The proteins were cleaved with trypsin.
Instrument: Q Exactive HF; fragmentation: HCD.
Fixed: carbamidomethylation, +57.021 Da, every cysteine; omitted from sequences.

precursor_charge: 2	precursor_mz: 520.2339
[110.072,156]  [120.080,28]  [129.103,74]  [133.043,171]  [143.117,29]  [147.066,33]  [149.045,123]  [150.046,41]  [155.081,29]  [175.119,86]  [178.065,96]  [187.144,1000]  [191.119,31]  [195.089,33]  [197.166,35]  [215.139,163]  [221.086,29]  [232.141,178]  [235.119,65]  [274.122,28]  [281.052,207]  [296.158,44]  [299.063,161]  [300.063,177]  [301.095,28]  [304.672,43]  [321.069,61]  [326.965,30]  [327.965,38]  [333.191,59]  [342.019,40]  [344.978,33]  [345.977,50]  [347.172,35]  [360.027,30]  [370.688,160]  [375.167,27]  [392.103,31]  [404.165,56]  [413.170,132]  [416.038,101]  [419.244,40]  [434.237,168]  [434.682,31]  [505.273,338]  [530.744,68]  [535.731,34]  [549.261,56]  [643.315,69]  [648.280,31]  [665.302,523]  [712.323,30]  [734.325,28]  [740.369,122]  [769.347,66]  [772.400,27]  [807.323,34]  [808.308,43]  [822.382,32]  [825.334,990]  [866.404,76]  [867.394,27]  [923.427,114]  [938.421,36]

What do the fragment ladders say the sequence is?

Precursor m/z = 520.2339, charge = 2+, neutral mass = 1038.453 Da.

y ladder (C-terminus first), start = water + proton (19.018):
y1 175.119: +156.101 = R
y2 232.141: +57.022 = G
y3 333.191: +101.050 = T
y4 434.237: +101.046 = T
y5 505.273: +71.036 = A
y6 665.302: +160.029 = C(+57.02)
y7 825.334: +160.032 = C(+57.02)
y8 938.421: +113.087 = L/I
Subtract the last y ion from the whole peptide (MH+): 101.04 = T

b ions in order from the N-terminus, measured from a proton (1.007):
b2 215.139: +214.132 = possibly L/I + T (order not shown)
b3 375.167: +160.028 = C(+57.02)

It matches TLCCATTGR, which is 1038.459 Da by calculation. Note that the steps do not separate L from I.

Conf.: 0.99
Assignments: 175.119 y1, 232.141 y2, 333.191 y3, 434.237 y4, 505.273 y5, 665.302 y6, 825.334 y7, 413.170 y7^2+, 938.421 y8, 215.139 b2, 375.167 b3, 648.280 y6-NH3, 807.323 y7-H2O, 808.308 y7-NH3, 404.165 y7-H2O^2+, 187.144 a2, 347.172 a3, 274.122 int. LC, 321.069 int. CC, 392.103 int. CCA, 133.043 C(cam) immonium
Another precursor seems to contribute: KICPHGPGYTTDGR [z=3] - 549.261 y5, 712.323 y6, 769.347 y7, 866.404 y8, 923.427 y9